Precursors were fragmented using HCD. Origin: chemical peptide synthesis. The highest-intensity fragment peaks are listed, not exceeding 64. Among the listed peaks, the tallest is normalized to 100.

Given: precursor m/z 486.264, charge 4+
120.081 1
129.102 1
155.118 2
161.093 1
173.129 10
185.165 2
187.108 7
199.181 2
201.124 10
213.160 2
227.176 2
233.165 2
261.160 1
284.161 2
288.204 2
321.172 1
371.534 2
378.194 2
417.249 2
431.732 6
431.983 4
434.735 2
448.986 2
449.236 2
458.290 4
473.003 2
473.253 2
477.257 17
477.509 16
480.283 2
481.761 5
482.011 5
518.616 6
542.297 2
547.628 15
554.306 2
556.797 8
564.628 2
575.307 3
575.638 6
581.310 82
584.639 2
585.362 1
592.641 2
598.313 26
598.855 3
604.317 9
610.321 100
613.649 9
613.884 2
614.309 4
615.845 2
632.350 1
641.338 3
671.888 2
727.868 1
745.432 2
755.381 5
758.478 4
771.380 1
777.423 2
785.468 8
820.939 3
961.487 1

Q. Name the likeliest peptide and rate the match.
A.
1. LSTSWRVPFINSHEIR, 0.99

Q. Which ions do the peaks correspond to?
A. [(610.321, "y(15)^3"), (581.310, "y(14)^3"), (547.628, "y(13)^3"), (201.124, "b(2)"), (173.129, "a(2)"), (556.797, "y(9)^2"), (518.616, "y(12)^3"), (482.011, "parent-NH3^4"), (755.381, "y(6)"), (481.761, "parent-H2O^4"), (820.939, "y(13)^2"), (641.338, "y(5)"), (288.204, "y(2)"), (378.194, "y(6)^2"), (371.534, "y(9)^3"), (554.306, "y(4)"), (434.735, "y(7)^2"), (284.161, "b(3)-H2O"), (233.165, "internal-FI-CO"), (777.423, "y(12)^2"), (417.249, "y(3)"), (261.160, "internal-FI"), (120.081, "F immonium"), (321.172, "y(5)^2")]

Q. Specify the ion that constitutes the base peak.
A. m/z 610.321 is labelled y(15)^3, which refers to the last 15 residues (STSWRVPFINSHEIR), charge 3+.